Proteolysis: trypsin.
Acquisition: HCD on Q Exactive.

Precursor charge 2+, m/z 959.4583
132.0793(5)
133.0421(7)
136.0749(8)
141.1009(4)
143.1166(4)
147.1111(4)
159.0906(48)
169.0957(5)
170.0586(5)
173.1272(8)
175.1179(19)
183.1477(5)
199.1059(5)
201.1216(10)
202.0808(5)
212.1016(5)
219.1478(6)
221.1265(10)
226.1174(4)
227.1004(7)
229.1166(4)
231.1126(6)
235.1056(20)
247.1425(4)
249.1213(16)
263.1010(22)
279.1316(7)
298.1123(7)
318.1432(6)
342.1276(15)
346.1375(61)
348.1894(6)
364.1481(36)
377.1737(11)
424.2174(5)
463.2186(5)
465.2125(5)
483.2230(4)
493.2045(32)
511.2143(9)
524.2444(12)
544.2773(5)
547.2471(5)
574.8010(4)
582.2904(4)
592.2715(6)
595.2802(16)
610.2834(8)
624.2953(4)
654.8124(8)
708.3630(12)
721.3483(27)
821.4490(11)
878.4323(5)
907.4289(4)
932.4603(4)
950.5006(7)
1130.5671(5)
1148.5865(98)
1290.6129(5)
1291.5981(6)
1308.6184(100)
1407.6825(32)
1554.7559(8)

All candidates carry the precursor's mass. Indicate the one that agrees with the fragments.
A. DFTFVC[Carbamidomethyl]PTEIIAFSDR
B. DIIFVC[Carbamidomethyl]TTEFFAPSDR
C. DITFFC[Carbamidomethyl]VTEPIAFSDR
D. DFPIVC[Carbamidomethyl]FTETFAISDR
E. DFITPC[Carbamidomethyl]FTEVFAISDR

Select A (DFTFVC[Carbamidomethyl]PTEIIAFSDR).

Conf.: 0.99
Interpreted peaks: 1308.6184 -> y11, 1148.5865 -> y10, 346.1375 -> b3-18, 364.1481 -> b3, 493.2045 -> b4-18, 1407.6825 -> y12, 263.1010 -> b2, 235.1056 -> a2, 175.1179 -> y1, 595.2802 -> y5, 249.1213 -> int FT, 524.2444 -> y4, 708.3630 -> y6, 821.4490 -> y7, 377.1737 -> y3, 221.1265 -> int FT-28, 511.2143 -> b4, 1554.7559 -> y13, 610.2834 -> b5, 654.8124 -> y11(2+), 133.0421 -> C(cam) immonium, 1291.5981 -> y11-17, 592.2715 -> b5-18, 231.1126 -> int FT-18, 348.1894 -> int TFV, 219.1478 -> int FV-28, 199.1059 -> int PT, 1290.6129 -> y11-18, 1130.5671 -> y10-18, 483.2230 -> a4, 582.2904 -> a5, 574.8010 -> y10(2+), 247.1425 -> int FV